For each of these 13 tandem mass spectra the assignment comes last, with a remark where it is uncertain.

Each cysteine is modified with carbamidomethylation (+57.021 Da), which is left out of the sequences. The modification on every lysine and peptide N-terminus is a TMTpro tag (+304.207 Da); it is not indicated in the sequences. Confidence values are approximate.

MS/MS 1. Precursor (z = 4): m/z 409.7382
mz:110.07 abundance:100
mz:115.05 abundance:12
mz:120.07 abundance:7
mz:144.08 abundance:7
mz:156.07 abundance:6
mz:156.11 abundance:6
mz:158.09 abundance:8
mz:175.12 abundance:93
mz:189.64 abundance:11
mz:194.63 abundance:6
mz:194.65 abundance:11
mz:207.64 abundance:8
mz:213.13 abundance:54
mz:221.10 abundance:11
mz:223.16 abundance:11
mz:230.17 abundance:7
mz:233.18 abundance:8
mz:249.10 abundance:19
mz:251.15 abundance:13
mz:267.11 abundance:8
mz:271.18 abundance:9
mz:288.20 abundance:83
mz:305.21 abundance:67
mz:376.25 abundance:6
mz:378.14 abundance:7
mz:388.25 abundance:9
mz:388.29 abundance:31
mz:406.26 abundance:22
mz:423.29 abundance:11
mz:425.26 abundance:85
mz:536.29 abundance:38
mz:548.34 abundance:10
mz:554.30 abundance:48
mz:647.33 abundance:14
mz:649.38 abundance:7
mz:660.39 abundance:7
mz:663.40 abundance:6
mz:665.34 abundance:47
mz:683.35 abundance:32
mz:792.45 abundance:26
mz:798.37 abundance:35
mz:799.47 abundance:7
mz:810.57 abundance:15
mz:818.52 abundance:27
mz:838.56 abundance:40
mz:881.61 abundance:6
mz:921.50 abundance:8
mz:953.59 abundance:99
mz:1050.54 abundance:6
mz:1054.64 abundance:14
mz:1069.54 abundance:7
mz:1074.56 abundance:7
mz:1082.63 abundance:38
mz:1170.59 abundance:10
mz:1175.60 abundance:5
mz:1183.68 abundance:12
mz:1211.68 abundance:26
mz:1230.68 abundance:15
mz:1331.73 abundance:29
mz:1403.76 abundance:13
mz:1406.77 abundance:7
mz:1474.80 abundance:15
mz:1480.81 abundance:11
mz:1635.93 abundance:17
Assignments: 175.12 = y1 +R, 288.20 = y2 +I, 425.26 = y3 +H, 213.13 = y3²⁺, 554.30 = y4 +E, 683.35 = y5 +E, 798.37 = y6 +D, 1230.68 = y7 +K, 406.26 = b1 +T, 838.56 = b2 +K, 953.59 = b3 +D, 1082.63 = b4 +E, 1211.68 = b5 +E, 158.09 = y1-NH3, 271.18 = y2-NH3, 536.29 = y4-H2O, 665.34 = y5-H2O, 810.57 = a2, 1054.64 = a4, 1183.68 = a5, 1635.93 = precursor, 223.16 = internal HI-CO, 249.10 = internal EH-H2O, 251.15 = internal HI, 267.11 = internal EH, 548.34 = internal KD, 110.07 = imm(H), 305.21 = intact tag
Peptide call: TKDEEHIR (very high, 99%)
Calculated mass: 1634.9237 Da | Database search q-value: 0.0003 | Organism: Python bivittatus | Order not fixed by the main ion series: none

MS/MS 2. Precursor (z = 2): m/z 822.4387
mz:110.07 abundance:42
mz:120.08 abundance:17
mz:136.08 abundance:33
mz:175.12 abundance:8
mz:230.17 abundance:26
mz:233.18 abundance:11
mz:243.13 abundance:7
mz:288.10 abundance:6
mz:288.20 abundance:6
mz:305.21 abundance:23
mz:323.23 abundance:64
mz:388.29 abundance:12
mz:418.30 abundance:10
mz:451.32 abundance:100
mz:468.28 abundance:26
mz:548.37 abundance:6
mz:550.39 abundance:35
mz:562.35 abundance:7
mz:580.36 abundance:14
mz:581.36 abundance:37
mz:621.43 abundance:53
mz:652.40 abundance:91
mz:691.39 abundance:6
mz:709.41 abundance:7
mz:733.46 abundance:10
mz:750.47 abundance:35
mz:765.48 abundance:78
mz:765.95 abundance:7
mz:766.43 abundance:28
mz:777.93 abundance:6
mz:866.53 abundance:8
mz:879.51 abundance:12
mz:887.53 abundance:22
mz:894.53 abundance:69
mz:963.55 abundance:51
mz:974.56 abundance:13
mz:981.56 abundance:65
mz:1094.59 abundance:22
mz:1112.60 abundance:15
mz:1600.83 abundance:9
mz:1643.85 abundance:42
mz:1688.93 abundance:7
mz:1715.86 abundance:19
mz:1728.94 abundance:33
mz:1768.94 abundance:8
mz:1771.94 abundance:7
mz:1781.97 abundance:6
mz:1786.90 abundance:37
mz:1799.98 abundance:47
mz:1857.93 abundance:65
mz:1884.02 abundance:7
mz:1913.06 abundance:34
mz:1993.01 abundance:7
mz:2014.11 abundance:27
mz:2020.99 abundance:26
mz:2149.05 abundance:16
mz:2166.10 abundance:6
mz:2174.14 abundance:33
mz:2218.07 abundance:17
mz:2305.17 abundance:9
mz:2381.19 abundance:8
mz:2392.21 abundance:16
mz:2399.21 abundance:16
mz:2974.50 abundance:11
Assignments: -
Peptide call: unidentified

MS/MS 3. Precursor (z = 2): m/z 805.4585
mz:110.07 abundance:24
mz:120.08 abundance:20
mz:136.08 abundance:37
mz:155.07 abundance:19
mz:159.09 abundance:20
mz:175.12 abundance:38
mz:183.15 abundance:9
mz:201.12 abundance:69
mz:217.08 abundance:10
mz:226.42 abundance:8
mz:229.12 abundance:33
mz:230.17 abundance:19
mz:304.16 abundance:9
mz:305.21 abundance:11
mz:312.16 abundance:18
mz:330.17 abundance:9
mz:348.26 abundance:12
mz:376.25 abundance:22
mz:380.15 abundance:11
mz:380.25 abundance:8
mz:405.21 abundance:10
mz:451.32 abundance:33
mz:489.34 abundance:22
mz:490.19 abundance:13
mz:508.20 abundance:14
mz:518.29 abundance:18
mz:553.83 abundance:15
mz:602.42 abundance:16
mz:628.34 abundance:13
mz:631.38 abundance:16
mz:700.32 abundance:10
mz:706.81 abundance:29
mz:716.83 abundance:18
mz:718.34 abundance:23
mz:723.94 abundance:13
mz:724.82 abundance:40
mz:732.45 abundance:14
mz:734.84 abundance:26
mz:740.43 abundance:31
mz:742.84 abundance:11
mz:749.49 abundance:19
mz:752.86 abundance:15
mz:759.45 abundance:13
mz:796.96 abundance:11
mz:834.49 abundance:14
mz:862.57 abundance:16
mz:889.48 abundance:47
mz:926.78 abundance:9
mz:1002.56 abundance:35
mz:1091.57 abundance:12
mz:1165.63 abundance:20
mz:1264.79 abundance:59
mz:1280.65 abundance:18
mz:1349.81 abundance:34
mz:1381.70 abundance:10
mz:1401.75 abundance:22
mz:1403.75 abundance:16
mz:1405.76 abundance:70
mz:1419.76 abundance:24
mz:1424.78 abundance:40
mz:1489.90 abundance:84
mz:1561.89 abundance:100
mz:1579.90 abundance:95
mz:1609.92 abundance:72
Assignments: -
Peptide call: unknown

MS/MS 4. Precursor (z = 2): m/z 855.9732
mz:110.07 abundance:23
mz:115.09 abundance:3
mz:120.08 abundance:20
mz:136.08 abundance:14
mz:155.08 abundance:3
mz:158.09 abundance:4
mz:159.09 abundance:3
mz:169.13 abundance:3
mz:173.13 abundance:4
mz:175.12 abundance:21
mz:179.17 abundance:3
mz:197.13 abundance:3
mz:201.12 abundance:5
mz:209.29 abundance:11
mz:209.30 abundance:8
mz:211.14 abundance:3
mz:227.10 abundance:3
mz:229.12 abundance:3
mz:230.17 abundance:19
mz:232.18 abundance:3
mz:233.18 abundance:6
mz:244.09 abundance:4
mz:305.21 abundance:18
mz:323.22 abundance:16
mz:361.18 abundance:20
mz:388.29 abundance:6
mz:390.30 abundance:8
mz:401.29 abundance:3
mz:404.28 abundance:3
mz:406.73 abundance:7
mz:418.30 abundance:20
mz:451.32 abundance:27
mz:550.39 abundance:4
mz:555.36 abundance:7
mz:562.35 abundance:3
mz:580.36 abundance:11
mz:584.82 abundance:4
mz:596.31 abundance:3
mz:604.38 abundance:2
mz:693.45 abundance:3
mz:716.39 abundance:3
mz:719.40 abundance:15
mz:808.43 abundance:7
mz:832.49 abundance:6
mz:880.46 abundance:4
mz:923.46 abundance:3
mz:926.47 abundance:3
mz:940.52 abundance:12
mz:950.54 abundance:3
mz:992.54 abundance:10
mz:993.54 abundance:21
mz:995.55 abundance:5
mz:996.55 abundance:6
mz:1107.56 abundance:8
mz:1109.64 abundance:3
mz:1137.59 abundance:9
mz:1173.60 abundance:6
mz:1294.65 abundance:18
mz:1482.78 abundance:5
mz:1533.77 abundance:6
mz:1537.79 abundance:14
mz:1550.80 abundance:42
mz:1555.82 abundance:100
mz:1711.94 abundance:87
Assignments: 175.12 = y1 +R, 361.18 = y3 +GE, 716.39 = y6 +ILE, 992.54 = y8 +IY, 1107.56 = y9 +D, 418.30 = b1 +L, 604.38 = b2 +W, 719.40 = b3 +D, 832.49 = b4 +I, 995.55 = b5 +Y, 158.09 = y1-NH3, 390.30 = a1, 136.08 = imm(Y), 159.09 = imm(W), 305.21 = intact tag
Peptide call: LWDIYILEGER (low, 45%) or IWDIYILEGER (low, 45%)
I/L variants: identical fragment masses.

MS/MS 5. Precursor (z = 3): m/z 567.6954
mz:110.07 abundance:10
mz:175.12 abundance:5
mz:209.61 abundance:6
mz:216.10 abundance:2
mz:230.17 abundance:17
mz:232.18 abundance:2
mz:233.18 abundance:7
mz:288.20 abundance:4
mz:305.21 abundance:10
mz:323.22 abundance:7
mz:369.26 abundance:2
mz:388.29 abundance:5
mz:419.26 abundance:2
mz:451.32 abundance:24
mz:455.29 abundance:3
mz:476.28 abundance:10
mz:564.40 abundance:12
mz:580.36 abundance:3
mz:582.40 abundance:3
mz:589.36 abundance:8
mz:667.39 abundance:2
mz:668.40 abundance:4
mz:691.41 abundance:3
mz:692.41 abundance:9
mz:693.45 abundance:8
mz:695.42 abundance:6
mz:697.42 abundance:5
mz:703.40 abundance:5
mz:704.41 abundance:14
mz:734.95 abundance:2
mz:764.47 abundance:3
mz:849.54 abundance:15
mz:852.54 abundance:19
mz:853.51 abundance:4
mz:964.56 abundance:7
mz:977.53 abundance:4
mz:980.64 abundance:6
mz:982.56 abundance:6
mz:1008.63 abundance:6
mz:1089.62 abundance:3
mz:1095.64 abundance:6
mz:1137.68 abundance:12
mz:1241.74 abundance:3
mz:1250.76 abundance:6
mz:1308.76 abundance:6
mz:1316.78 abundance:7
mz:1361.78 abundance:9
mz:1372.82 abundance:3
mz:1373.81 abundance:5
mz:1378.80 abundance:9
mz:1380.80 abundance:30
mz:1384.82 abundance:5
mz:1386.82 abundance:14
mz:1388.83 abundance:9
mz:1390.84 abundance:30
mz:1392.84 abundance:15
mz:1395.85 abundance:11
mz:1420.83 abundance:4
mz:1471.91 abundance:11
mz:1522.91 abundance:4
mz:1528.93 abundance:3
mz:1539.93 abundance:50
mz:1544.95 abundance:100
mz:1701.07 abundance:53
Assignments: 451.32 = y1 +K, 564.40 = y2 +L, 693.45 = y3 +E, 849.54 = y5 +GV, 964.56 = y6 +D, 369.26 = b1²⁺ +K, 852.54 = b2 +D, 455.29 = b3²⁺ +G, 1008.63 = b4 +V, 1137.68 = b5 +E, 1250.76 = b6 +L, 980.64 = a4, 1701.07 = precursor, 305.21 = intact tag
Peptide call: KDGVELK (low, 45%) or KDGVEIK (low, 45%)
I/L variants: identical fragment masses.

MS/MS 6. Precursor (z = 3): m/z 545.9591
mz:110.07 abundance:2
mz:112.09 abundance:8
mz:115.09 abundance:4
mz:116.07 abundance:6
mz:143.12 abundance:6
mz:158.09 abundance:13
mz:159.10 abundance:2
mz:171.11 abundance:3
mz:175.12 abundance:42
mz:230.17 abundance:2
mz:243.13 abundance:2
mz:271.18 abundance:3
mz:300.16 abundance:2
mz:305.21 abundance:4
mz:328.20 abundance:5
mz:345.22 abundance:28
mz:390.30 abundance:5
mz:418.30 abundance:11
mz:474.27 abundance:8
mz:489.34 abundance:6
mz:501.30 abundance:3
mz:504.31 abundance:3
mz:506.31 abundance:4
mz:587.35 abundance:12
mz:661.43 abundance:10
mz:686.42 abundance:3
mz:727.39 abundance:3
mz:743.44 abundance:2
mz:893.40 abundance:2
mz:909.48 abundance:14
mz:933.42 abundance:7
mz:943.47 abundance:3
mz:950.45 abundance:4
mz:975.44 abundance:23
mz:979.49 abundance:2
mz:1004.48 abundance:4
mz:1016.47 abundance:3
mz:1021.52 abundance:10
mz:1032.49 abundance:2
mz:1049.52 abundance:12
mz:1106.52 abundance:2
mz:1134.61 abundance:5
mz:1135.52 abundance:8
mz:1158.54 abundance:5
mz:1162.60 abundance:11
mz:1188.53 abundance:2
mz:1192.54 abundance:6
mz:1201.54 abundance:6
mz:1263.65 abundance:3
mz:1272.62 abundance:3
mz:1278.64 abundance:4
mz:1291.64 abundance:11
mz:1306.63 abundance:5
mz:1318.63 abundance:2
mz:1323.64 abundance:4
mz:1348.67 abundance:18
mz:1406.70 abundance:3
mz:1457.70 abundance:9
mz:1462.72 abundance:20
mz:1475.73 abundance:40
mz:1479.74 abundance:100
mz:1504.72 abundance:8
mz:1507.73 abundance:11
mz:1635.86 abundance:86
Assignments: 175.12 = y1 +R, 474.27 = y4 +GEL, 587.35 = y5 +I, 1032.49 = y9, 418.30 = b1 +L, 1049.52 = b6, 1162.60 = b7 +I, 1348.67 = b9 +GE, 158.09 = y1-NH3, 271.18 = y2-NH3, 1201.54 = y10-NH3, 390.30 = a1, 1021.52 = a6, 1134.61 = a7, 1635.86 = precursor, 300.16 = internal IGE, 112.09 = imm(R-NH3), 305.21 = intact tag
Peptide call: LWNTDDIGELR (low, 40%) or LWNTDDIEGLR (very low, 35%) or none of these (very low, 25%)
The order of two neighbouring residues is in doubt.

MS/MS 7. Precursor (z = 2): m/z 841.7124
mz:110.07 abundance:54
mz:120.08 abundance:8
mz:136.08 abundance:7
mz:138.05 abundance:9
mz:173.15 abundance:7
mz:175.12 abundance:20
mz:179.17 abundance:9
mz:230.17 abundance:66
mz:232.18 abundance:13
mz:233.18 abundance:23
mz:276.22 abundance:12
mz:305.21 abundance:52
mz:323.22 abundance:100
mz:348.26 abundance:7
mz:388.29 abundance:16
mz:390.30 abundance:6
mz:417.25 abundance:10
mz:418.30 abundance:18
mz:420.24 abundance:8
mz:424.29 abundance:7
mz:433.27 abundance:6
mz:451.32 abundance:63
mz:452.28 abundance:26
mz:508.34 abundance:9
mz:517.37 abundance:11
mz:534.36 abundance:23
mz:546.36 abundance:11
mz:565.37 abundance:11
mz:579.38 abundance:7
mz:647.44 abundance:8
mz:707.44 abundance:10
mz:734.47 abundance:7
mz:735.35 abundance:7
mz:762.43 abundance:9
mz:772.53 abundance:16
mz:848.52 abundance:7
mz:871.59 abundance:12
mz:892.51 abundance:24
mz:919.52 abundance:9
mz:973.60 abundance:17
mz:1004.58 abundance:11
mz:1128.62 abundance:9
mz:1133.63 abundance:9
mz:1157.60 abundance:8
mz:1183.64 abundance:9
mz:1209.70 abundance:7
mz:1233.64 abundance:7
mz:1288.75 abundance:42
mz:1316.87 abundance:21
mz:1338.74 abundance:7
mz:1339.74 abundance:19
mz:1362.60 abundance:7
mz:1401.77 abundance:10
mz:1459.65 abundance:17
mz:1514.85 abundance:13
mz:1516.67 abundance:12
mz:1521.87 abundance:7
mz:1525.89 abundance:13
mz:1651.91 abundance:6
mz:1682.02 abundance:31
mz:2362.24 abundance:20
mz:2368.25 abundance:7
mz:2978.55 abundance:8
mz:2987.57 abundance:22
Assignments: -
Peptide call: no peptide assigned

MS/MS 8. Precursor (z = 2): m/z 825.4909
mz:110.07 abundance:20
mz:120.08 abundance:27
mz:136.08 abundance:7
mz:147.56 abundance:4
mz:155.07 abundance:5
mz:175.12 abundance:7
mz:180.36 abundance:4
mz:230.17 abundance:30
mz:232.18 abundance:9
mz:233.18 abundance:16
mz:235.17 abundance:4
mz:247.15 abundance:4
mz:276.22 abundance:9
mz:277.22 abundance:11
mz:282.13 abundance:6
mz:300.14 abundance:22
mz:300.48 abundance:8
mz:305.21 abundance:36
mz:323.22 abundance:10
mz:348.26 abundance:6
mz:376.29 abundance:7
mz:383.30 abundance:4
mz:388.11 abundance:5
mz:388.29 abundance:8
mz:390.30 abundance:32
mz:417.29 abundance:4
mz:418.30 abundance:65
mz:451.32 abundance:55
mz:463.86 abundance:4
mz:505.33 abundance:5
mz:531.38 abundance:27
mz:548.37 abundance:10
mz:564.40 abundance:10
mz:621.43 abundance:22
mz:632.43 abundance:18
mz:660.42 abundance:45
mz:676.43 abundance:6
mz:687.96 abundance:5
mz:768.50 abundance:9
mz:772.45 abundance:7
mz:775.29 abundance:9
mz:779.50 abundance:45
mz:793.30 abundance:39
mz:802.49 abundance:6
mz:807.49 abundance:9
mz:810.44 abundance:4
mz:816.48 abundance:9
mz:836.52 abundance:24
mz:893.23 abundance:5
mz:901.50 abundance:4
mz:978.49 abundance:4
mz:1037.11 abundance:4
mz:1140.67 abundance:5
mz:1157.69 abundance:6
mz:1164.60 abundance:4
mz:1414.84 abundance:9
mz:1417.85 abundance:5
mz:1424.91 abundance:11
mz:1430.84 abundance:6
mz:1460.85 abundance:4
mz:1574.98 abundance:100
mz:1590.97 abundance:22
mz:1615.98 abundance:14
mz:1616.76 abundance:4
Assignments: -
Peptide call: no reliable match

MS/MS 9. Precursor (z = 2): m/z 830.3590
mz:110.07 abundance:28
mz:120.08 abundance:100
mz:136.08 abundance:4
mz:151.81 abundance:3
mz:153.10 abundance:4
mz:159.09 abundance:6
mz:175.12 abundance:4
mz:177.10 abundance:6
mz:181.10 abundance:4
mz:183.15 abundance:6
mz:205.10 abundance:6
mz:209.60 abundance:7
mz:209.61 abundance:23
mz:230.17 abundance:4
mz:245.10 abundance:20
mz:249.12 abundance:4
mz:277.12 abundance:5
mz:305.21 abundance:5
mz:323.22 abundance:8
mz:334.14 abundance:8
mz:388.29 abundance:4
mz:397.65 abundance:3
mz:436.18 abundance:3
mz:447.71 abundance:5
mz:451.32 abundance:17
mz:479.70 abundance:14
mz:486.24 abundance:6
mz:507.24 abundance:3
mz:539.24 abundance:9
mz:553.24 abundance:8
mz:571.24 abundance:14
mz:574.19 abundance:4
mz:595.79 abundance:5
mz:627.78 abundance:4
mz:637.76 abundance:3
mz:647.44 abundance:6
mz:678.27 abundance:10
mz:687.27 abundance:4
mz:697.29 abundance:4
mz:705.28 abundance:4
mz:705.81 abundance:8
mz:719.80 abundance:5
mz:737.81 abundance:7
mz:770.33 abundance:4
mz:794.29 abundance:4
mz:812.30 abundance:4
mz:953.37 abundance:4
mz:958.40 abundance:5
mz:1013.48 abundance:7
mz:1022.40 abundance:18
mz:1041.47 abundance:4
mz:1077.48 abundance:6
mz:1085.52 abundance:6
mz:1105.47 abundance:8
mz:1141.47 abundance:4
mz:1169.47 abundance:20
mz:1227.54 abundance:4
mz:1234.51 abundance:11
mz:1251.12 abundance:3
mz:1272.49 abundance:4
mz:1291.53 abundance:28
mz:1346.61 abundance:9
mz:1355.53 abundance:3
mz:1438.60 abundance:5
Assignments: -
Peptide call: no confident match

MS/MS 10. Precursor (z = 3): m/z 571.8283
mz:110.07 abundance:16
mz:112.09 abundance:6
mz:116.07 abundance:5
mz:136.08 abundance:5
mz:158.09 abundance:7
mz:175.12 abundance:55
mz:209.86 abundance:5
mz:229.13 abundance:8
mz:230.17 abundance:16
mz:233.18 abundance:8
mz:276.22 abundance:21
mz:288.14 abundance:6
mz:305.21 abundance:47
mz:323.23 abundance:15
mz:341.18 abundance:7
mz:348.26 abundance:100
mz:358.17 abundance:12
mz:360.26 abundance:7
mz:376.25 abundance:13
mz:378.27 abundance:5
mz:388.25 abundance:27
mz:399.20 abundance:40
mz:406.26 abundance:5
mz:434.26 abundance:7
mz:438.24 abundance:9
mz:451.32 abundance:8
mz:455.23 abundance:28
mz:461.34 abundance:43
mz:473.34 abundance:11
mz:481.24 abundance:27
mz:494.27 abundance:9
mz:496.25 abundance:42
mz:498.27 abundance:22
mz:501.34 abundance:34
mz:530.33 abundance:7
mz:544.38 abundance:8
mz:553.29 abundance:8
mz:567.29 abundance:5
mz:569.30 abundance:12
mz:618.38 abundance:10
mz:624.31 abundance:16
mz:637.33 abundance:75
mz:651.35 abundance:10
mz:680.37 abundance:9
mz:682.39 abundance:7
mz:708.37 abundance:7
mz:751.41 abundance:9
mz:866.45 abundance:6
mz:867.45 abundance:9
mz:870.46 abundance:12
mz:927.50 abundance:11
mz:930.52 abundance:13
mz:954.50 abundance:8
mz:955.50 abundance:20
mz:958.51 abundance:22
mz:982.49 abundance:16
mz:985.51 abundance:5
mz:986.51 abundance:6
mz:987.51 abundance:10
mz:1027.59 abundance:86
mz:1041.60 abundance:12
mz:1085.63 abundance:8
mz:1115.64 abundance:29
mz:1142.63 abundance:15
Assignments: -
Peptide call: no confident match

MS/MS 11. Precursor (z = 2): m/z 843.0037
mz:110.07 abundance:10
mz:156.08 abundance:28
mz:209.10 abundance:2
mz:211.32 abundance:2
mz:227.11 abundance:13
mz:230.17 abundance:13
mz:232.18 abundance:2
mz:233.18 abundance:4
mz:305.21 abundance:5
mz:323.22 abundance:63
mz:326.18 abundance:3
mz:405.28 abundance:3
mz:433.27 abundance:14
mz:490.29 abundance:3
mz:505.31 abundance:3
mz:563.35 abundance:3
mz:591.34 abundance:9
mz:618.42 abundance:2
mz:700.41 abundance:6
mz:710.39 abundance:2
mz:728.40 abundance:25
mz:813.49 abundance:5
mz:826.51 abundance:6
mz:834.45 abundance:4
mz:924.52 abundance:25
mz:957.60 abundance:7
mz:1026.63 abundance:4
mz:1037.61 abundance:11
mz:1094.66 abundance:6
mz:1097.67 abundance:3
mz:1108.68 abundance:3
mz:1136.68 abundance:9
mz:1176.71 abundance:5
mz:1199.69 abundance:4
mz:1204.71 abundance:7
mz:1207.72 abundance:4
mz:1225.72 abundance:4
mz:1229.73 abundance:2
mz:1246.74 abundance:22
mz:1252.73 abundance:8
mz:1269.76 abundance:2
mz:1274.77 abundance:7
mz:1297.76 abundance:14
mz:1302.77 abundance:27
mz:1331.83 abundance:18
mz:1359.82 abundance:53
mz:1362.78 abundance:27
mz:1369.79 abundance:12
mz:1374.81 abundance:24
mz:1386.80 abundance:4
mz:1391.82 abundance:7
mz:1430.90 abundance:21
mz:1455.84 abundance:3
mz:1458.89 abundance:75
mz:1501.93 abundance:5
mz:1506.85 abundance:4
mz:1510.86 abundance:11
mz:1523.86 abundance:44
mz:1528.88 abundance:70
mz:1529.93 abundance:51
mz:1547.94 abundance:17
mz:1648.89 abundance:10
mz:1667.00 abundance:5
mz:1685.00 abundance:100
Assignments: -
Peptide call: no confident match

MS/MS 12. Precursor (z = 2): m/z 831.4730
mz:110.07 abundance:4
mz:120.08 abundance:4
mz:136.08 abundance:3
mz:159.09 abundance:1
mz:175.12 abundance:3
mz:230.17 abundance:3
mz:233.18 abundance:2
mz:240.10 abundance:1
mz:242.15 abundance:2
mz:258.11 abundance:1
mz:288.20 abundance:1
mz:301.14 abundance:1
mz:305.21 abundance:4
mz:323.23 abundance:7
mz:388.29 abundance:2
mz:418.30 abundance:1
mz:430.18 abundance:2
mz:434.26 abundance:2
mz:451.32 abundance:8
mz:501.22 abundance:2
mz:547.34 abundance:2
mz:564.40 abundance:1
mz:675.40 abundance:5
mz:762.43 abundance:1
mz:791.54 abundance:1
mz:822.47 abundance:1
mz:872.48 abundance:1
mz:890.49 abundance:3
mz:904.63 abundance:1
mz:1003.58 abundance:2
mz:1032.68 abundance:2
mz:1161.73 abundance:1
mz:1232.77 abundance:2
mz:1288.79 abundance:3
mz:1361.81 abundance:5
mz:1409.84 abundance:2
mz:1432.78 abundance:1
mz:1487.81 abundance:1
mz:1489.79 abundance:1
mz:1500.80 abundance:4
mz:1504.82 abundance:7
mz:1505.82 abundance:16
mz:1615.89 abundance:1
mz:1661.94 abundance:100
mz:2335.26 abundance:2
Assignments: -
Peptide call: not identified

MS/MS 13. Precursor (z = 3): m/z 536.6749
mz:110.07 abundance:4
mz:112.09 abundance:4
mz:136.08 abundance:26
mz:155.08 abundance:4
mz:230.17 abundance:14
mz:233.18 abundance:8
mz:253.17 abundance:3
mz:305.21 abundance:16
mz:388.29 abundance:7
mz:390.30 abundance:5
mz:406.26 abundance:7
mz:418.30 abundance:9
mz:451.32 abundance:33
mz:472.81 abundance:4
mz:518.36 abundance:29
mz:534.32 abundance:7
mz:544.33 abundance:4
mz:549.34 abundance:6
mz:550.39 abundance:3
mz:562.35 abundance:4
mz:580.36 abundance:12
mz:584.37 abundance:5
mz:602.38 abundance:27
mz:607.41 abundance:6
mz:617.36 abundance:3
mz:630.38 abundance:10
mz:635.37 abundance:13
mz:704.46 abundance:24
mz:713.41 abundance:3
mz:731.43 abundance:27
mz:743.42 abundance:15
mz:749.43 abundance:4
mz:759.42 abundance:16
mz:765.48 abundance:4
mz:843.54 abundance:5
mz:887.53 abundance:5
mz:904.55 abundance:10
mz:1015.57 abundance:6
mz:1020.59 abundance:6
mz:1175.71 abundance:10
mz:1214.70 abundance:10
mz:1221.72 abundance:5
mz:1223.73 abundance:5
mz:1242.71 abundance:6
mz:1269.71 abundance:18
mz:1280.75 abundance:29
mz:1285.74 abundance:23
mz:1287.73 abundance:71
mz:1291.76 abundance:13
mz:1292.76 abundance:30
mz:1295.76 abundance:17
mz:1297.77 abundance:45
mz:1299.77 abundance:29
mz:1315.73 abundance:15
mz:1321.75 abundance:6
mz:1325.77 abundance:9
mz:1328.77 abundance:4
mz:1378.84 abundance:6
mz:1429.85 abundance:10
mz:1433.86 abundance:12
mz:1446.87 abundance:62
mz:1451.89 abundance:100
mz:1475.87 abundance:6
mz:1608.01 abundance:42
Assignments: -
Peptide call: unidentified

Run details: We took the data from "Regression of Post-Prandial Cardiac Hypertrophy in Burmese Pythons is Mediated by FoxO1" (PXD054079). Sample organism: Python bivittatus. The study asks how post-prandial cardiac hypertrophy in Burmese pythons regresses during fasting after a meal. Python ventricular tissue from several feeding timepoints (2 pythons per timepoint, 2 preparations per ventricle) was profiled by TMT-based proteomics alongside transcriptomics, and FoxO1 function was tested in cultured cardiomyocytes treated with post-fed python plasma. For digestion, trypsin was used. Acquired on Q Exactive HF-X. Processing: isotope clusters collapsed and converted to charge 1; other peaks left as measured.